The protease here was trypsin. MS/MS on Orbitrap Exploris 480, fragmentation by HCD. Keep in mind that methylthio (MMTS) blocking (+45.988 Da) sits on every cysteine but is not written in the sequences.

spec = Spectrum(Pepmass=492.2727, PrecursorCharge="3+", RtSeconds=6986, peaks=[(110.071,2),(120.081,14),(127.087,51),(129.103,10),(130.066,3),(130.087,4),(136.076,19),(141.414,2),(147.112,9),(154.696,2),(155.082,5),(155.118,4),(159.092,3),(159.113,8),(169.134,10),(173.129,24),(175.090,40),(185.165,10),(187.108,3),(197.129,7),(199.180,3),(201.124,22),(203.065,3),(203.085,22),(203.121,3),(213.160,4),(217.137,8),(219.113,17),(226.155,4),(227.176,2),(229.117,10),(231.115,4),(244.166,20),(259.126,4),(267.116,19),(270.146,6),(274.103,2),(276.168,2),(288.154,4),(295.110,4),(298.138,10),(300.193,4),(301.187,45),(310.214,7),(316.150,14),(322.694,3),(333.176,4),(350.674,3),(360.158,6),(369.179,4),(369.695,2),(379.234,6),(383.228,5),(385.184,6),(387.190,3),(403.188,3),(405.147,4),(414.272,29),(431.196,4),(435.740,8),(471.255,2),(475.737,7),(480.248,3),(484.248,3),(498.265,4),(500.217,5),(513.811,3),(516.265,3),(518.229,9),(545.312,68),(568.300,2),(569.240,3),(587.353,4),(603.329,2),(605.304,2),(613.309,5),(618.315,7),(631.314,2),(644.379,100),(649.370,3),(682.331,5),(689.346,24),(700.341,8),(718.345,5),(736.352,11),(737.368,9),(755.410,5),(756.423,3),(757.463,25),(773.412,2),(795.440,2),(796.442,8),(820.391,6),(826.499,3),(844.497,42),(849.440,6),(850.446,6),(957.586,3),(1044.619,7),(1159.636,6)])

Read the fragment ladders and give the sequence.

The precursor m/z of 492.2727 at charge 3+ translates to a neutral mass of 1473.796 Da.

From the C-terminus, the y series, with water plus one proton (19.018) as its origin:
y1 147.112: +128.094 = K
y2 244.166: +97.054 = P
y3 301.187: +57.021 = G
y4 414.272: +113.085 = L/I
y5 545.312: +131.040 = M
y6 644.379: +99.067 = V
y7 757.463: +113.084 = L/I
y8 844.497: +87.034 = S
y9 957.586: +113.089 = L/I
y10 1044.619: +87.033 = S
y11 1159.636: +115.017 = D
Spacing between the final y ion and MH+: 315.17 = an unassigned stretch

Beginning at a proton (1.007), read the b ions from the N-terminus:
b2 203.085: +202.078 = possibly A + M, or D + S, or T + T (order not shown)
b4 431.196: +228.111 = possibly D + L/I, or E + V, or M + P (order not shown)
b5 518.229: +87.033 = S
b6 631.314: +113.085 = L/I
b7 718.345: +87.031 = S

Given the precursor mass, the b ion at 203.085 and the y ion at 1159.636 break bonds that are 113.09 apart: L/I

That gives <gap 202.078>LDSLSLVMLGPK; these steps do not settle the rest. Any L could be I.

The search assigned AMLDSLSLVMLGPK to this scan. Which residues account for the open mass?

202.078 Da is AM, whose residues add up to 202.078.
Its calculated mass is 1473.794 Da, and the precursor gives 1473.796.

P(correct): 0.99
Identified fragments:
m/z 644.379: y6
m/z 545.312: y5
m/z 127.087: internal GP-28
m/z 301.187: y3
m/z 844.497: y8
m/z 175.090: a2
m/z 414.272: y4
m/z 757.463: y7
m/z 173.129: internal SL-28
m/z 201.124: internal SL
m/z 203.085: b2
m/z 244.166: y2
m/z 316.150: internal LDS
m/z 229.117: internal LD
m/z 129.103: y1-18
m/z 185.165: internal LV-28
m/z 298.138: internal LDS-18
m/z 147.112: y1
m/z 518.229: b5
m/z 700.341: b7-18
m/z 1044.619: y10
m/z 379.234: y7(2+)
m/z 1159.636: y11
m/z 270.146: internal SLS-18
m/z 360.158: internal MLD
m/z 718.345: b7
m/z 500.217: b5-18
m/z 155.082: internal GP
m/z 613.309: b6-18
m/z 300.193: internal SLV
m/z 226.155: y2-18
m/z 130.087: y1-17
m/z 431.196: b4
m/z 288.154: internal SLS
m/z 231.115: internal VM
m/z 213.160: internal LV
m/z 203.065: internal DS
m/z 957.586: y9
m/z 322.694: y6(2+)
m/z 203.121: internal VM-28
m/z 513.811: y10-18(2+)
m/z 631.314: b6